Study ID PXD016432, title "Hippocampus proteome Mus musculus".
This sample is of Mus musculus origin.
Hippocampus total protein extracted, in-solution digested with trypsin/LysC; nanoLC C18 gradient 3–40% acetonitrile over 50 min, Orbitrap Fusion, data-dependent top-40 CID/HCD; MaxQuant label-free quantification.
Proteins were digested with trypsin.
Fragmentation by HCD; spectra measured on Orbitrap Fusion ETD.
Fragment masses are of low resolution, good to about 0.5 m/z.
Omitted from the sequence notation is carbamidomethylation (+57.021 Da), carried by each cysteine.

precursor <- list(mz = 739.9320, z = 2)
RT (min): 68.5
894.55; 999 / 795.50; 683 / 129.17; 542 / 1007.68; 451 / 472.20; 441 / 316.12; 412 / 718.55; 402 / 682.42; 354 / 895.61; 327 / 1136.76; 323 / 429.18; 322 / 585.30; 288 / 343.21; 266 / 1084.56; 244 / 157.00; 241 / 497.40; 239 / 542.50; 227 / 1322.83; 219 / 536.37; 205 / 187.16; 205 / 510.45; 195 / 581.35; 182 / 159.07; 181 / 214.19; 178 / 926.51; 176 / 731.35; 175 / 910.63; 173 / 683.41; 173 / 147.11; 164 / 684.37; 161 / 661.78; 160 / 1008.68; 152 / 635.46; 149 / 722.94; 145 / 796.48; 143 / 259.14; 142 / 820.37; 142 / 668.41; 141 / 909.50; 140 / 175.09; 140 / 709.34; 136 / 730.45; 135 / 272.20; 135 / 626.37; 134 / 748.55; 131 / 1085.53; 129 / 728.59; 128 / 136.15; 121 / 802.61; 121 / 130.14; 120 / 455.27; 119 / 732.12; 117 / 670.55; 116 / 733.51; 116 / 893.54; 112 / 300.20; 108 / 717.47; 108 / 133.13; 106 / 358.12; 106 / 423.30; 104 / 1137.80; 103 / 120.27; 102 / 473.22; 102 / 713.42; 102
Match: [Carbamyl]-IGEEIVITAHILK 85%
Modified residues: carbamylation on the N-terminus
Monoisotopic mass: 1477.8504 Da
Precursor mass error: -0.7 ppm
Backbone bonds with an ion: 10 of 12
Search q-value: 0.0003
Source protein: Acyl-coenzyme A thioesterase 13 (Acot13, Q9CQR4)
Protein's organism: Mus musculus
Measured neutral mass: 1477.849 Da
Fragment matches: 129.17 [a1], 147.11 [y1], 157.00 [b1], 214.19 [b2], 343.21 [b3], 472.20 [b4], 473.22 [b4 iso1], 510.45 [y4], 581.35 [y5], 585.30 [b5], 682.42 [y6], 683.41 [y6 iso1], 795.50 [y7], 796.48 [y7 iso1], 894.55 [y8], 895.61 [y8 iso1], 1007.68 [y9], 1008.68 [y9 iso1], 1136.76 [y10], 1137.80 [y10 iso1], 1322.83 [y12]